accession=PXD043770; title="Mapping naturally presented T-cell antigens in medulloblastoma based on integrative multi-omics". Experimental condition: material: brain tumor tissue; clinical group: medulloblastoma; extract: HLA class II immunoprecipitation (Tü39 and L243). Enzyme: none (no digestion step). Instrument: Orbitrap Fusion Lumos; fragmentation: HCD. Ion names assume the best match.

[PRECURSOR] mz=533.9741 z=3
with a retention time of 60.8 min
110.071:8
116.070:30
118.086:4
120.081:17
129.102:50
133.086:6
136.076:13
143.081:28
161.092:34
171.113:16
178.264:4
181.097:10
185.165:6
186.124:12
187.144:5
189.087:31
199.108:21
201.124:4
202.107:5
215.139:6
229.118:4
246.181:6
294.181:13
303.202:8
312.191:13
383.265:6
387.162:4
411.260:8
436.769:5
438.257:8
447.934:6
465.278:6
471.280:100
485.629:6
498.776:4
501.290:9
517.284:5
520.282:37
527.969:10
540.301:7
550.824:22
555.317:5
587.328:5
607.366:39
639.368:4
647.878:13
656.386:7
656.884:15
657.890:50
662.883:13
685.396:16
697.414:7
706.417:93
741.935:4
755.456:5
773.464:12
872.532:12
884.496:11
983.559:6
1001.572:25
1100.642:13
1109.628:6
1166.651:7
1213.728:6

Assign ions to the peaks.
118.086 y1 | 161.092 a2 | 171.113 LG internal | 181.097 TP-18 internal | 186.124 GK internal | 187.144 TL-28 internal | 189.087 b2 | 199.108 TP internal | 201.124 VE-28 internal | 215.139 TL internal | 229.118 VE internal | 246.181 y2 | 294.181 PTL-18 internal | 303.202 y3 | 312.191 PTL internal | 411.260 PTLV internal | 436.769 y8^2+ | 471.280 y13^3+ | 501.290 y9^2+ | 527.969 parent-18^3+ | 540.301 PTLVE internal | 550.824 y10^2+ | 607.366 y11^2+ | 639.368 PTLVEV internal | 657.890 y12^2+ | 697.414 y13-18^2+ | 706.417 y13^2+ | 755.456 y7-18 | 773.464 y7 | 872.532 y8 | 983.559 y9-18 | 1001.572 y9 | 1100.642 y10 | 1213.728 y11

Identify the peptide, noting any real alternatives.
#1 STPTLVEVSRNLGKV: 99%